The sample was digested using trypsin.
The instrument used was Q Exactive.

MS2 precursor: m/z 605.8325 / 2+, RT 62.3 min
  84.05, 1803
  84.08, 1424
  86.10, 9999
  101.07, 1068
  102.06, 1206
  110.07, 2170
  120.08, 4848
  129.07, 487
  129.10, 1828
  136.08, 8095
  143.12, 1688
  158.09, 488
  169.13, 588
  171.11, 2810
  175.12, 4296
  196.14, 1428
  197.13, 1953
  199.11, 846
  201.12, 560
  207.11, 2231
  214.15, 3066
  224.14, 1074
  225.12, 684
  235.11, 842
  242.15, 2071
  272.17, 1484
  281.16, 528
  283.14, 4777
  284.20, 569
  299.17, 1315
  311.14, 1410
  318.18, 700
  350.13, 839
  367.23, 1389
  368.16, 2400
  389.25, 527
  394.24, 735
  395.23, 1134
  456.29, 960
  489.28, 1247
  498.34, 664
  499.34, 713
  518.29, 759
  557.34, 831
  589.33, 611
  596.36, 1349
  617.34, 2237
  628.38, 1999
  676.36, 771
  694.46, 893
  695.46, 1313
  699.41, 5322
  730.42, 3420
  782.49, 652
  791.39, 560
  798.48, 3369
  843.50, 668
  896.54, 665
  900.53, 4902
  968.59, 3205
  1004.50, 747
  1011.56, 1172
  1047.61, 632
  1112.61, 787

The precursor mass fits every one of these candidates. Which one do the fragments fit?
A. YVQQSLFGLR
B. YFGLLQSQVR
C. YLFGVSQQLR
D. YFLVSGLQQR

Option: B; peptide: YFGLLQSQVR. b and y ions that find a matching peak: 2 for A, 9 for B, 3 for C and 4 for D.

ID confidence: 99%
What each peak is: 175.12 is y1; 489.28 is y4; 617.34 is y5; 730.42 is y6; 843.50 is y7; 900.53 is y8; 1047.61 is y9; 311.14 is b2; 368.16 is b3; 158.09 is y1-17; 283.14 is a2; 143.12 is int GL-28; 171.11 is int GL; 284.20 is int GLL; 318.18 is int FGL; 84.05 is immonium Q-17; 86.10 is immonium L/I; 101.07 is immonium Q; 120.08 is immonium F; 136.08 is immonium Y
Probably co-isolated: QLGLVAATPLAR (2+), giving 242.15 is b2; 299.17 is b3; 456.29 is y4; 557.34 is y5; 628.38 is y6; 699.41 is y7; 798.48 is y8; 968.59 is y10